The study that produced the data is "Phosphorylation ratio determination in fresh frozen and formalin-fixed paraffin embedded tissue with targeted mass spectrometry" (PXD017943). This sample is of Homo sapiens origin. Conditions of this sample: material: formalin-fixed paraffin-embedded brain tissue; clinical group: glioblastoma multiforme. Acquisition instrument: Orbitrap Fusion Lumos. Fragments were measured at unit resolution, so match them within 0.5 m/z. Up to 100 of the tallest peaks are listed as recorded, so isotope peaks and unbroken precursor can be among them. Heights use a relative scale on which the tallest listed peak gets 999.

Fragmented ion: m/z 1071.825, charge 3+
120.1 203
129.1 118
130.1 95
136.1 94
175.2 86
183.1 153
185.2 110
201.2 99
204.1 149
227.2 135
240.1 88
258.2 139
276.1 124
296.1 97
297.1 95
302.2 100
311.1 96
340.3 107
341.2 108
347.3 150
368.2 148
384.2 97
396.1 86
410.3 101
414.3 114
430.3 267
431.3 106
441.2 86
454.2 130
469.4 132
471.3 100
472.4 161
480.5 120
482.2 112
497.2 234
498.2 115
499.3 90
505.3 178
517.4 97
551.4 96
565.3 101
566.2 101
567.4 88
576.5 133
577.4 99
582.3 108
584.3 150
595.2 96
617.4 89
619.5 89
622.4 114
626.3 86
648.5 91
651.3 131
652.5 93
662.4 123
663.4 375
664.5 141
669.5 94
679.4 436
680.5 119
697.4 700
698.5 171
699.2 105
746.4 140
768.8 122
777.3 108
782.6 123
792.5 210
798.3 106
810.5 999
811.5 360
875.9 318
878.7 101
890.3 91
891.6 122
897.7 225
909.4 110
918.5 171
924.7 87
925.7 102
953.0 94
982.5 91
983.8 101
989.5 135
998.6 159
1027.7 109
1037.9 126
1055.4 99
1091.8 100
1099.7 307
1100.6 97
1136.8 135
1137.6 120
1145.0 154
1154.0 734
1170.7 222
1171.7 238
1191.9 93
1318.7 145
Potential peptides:
  LGGS[Phospho]AESLIPGFQSTQGDAFATTSFSAGTAEK	highly likely, 90%
Mods: phosphorylation on S4; Chemical formula: C136H210N35O53P; Calculated mass: 3212.4551 Da; Share of listed intensity explained: 36%; Bonds covered: 10 of 31; Organism: Homo sapiens; Residues whose order the peaks leave open: L1-F20, G28-T29, E31-K32
Annotation:
* 120.1 = imm. F
* 276.1 = y2
* 347.3 = y3
* 505.3 = y5
* 576.5 = y6
* 584.3 = b7-H3PO4
* 663.4 = y7
* 664.5 = y7 iso1
* 697.4 = b8-H3PO4
* 698.5 = b8-H3PO4 iso1
* 792.5 = y8-H2O
* 810.5 = y8
* 811.5 = y8 iso1
* 897.7 = y9
* 998.6 = y10
* 1099.7 = y11
* 1100.6 = y11 iso1
* 1154.0 = y23 2+ or b24-H3PO4 2+
* 1170.7 = y12